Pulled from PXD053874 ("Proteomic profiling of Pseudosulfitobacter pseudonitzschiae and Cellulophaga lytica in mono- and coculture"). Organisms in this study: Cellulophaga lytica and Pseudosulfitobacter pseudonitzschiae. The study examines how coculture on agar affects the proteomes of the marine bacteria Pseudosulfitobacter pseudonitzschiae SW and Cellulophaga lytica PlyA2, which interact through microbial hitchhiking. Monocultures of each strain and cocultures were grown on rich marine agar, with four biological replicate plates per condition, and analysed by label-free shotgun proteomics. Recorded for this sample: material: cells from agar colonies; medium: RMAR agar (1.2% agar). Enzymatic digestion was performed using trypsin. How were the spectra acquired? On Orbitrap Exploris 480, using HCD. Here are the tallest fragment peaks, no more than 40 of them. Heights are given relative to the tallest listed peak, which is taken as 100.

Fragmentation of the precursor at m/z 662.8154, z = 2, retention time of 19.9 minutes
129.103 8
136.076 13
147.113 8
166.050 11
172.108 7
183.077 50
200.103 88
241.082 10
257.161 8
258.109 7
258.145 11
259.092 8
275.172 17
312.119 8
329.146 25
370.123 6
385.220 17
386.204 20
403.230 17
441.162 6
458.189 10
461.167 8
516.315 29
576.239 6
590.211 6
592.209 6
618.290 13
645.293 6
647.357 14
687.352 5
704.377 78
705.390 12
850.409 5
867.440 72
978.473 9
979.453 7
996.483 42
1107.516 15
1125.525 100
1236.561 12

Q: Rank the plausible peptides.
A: AQEEYGMLQQK
Certainty: firm
Could also be: none found

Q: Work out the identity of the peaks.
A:
ion	m/z
y1	147.113
y2	275.172
y3	403.230
y4	516.315
y5	647.357
y6	704.377
y7	867.440
y8	996.483
y9	1125.525
b2	200.103
b3	329.146
b4	458.189
y1-H2O	129.103
y2-H2O	257.161
y2-NH3	258.145
y3-H2O	385.220
y3-NH3	386.204
y6-NH3	687.352
y7-NH3	850.409
y8-H2O	978.473
y8-NH3	979.453
y9-H2O	1107.516
y10-NH3	1236.561
y10-H2O++	618.290
b2-NH3	183.077
b3-NH3	312.119
b4-NH3	441.162
a2	172.108
internal EE-H2O	241.082
internal QE	258.109
internal EE	259.092
imm. Y	136.076

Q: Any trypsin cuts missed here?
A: The peptide contains none.

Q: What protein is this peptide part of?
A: Outer membrane chaperone Skp (OmpH) (Celly_1331, F0RHB7, Cellulophaga lytica), residues 80 to 90.